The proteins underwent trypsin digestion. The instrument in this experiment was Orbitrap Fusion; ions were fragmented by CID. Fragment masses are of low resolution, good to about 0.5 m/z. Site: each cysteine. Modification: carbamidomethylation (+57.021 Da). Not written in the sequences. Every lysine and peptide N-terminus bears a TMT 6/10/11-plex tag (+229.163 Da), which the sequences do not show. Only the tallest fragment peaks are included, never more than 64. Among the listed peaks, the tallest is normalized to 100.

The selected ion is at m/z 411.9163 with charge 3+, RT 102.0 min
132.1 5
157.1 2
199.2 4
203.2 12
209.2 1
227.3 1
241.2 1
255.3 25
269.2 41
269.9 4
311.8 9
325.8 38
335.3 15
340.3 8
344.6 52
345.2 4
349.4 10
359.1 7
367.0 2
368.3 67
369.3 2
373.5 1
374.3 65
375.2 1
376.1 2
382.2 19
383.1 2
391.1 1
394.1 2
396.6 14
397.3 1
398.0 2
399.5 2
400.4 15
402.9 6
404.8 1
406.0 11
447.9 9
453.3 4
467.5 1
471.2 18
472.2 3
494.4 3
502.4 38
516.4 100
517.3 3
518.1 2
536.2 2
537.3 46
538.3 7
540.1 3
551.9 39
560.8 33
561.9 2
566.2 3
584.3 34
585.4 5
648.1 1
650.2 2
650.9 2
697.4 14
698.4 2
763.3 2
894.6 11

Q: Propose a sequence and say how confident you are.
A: IGHLLMHAL
Certainty: very high, 99%

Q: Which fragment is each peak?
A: {"132.1": "y1", "203.2": "y2", "269.2": "b3(2+)", "325.8": "b4(2+)", "340.3": "y3", "344.6": "b7(3+)", "349.4": "y6(2+)", "368.3": "b8(3+)", "382.2": "b5(2+) or b2-H2O", "400.4": "b2", "406.0": "p-H2O(3+)", "447.9": "b6(2+)", "471.2": "y4", "472.2": "y4 isotope", "516.4": "b7(2+)", "537.3": "b3", "538.3": "b3 isotope", "551.9": "b8(2+)", "584.3": "y5", "585.4": "y5 isotope", "697.4": "y6", "698.4": "y6 isotope", "894.6": "b6"}

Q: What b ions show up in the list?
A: b2, b3, b4, b6, b7 and b8.